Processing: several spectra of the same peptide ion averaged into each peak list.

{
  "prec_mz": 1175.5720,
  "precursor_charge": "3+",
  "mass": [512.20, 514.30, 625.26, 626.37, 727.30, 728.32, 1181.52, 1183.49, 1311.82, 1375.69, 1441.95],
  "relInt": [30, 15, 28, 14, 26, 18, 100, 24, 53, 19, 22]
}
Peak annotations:
727.30	y8
1181.52	y12
1375.69	y14 +GH
1311.82	y27(2+)
1441.95	y29(2+) +IF
514.30	b5
625.26	b6-H2O
626.37	b6-H2O isotope
First choice: MPALTEIFGDDSVLQFGGGTLGHPWGNAPGAAANR, toss-up, 60%; alternatively other, toss-up, 40%

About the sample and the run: organism=Zea mays. Dissociation method: HCD. Fragments were measured at unit resolution, so match them within 0.5 m/z.